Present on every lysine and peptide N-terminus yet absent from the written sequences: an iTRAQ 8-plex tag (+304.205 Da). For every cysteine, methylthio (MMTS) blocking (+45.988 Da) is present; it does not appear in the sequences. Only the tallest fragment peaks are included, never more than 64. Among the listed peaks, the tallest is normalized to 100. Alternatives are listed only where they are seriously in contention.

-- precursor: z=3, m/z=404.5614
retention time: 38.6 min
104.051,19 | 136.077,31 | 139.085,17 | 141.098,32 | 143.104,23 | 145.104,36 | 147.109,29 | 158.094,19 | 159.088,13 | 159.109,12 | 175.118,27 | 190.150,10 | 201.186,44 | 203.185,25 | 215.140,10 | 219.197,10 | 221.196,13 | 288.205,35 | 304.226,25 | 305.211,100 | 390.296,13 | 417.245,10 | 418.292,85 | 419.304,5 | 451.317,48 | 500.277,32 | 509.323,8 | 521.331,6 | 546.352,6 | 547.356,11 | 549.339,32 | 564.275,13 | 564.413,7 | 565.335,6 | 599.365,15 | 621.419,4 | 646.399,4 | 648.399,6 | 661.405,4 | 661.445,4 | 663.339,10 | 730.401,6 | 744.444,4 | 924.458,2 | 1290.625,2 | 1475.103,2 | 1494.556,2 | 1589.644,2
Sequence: LMVM(ox)EIR - 0.90
Modified residues: oxidation on M4 | Protein match: Proteasome activator complex subunit 1 (PSME1, Q06323) | Protein positions: 214-220 | Taxon: Homo sapiens | Precursor neutral mass: 1210.662 Da | Stretches of unproven order: none
Peak annotations: 305.21: intact tag | 418.29: b1 | 288.21: y2 | 500.28: y4-CH4SO | 549.34: b2 | 175.12: y1 | 104.05: imm. M | 158.09: y1-NH3 | 564.28: y4 | 390.30: a1 | 417.25: y3 | 663.34: y5 | 521.33: a2 | 648.40: b3 | 924.46: b5

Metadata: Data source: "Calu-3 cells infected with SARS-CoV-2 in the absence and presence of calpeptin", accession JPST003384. The sample comes from Homo sapiens. Sample details: strain: Calu-3; material: cells. The digesting enzyme was trypsin. Spectra were acquired on TripleTOF 5600.